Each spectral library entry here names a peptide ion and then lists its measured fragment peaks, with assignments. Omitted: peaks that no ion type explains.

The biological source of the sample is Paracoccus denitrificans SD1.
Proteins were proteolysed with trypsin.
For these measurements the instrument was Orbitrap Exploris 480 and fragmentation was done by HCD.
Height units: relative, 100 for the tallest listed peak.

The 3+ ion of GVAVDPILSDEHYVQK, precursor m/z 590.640
129.102 100 a2
130.086 10 y1-NH3
136.076 12 Imm-Y
147.113 16 y1
157.097 44 b2
228.134 36 b3
258.144 22 y2-NH3
275.172 7 y2
286.139 11 int AVD
326.171 16 int DPI
374.240 3 y3
439.255 5 int DPIL
537.304 6 y4
559.779 8 y9²⁺
584.970 5 prec-NH3³⁺
664.846 41 y11²⁺
674.364 7 y5
722.358 13 y12²⁺
803.406 9 y6
1005.463 38 y8
1118.547 38 y9
1328.690 7 y11
Assignment confidence: 0.99

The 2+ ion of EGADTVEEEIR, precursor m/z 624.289
102.056 9 a1
159.076 5 a2
169.061 13 b2-H2O
173.129 8 int TV-CO
175.119 33 y1
187.071 31 b2
199.071 7 int DT-H2O
201.124 5 int TV
217.082 10 int DT
240.097 9 b3-H2O
258.108 6 b3
288.203 26 y2
355.124 13 b4-H2O
417.245 12 y3
456.171 33 b5-H2O
486.733 6 y8-H2O²⁺
546.289 31 y4
657.318 22 y5-H2O
675.330 100 y5
774.399 62 y6
875.447 36 y7
990.472 29 y8
1118.525 5 y10
Assignment confidence: 0.99

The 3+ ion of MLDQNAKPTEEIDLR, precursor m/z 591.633
158.092 1 y1-NH3
175.119 7 y1
186.087 2 int NA
199.106 2 int PT
200.139 4 int AK
217.137 100 a2
229.118 2 int LD
243.109 2 int QN
244.093 17 int DQ
245.131 16 b2
288.203 65 y2
314.146 1 int QNA
314.182 2 int NAK
357.178 2 int LDQ
358.135 13 int DQN
360.159 5 b3
386.202 1 y3-NH3
403.229 6 y3
429.171 15 int DQNA
457.192 1 int PTEE
486.753 9 y8²⁺
516.319 4 y4
586.317 2 y10²⁺
643.341 6 y11²⁺
645.355 6 y5
673.296 2 b6
685.299 2 int PTEEID
698.366 6 y12-H2O²⁺
698.861 12 y12-NH3²⁺
707.370 9 y12²⁺
764.884 44 y13²⁺
774.398 7 y6
812.917 2 y14-NH3²⁺
821.428 19 y14²⁺
875.447 8 y7
954.490 6 y8-H2O
955.480 2 y8-NH3
972.498 99 y8
1100.593 10 y9
1171.627 2 y10
Assignment confidence: 0.99